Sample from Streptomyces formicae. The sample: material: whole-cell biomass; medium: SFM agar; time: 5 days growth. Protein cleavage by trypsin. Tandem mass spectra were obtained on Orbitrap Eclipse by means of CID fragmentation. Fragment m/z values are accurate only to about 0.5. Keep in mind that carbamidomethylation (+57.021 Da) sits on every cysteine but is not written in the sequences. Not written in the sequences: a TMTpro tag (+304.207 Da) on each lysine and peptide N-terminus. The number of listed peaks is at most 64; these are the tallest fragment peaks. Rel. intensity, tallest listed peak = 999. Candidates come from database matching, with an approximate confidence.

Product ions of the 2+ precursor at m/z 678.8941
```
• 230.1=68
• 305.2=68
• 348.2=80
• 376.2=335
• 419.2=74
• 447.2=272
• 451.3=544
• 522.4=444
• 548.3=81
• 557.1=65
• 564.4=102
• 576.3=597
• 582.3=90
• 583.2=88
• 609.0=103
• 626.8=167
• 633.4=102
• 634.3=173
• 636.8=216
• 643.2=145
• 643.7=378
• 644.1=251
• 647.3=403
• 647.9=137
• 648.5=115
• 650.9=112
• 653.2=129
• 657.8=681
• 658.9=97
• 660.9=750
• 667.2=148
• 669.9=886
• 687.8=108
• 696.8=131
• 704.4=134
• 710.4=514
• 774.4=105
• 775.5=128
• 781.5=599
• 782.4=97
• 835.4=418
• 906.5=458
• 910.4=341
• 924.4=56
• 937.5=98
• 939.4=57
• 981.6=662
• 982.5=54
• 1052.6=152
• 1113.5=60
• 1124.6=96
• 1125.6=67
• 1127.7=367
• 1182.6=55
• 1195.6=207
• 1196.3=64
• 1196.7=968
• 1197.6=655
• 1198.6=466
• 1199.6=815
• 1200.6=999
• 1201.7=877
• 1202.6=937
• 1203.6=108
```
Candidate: AAEAGMAK
P(correct): 99%
Modifications: only the fixed ones | Elemental formula: C46[13C]14H103N11[15N]4O17S | Precursor mass error: +0.6 ppm | Matched intensity: 37% | Bond coverage: 7 of 7 | Taxon: Streptomyces formicae | Measured neutral mass: 1355.774 Da
Ion assignments:
a1 348.2
b1 376.2
a2 419.2
b2 447.2
y1 451.3
y2 522.4
a3 548.3
b3 576.3
b4 647.3
precursor-H2O++ 669.9
b5 704.4
y4 710.4
y5 781.5
y5 M+1 782.4
b6 835.4
b7 906.5
y6 910.4
y7 981.6
y7 M+1 982.5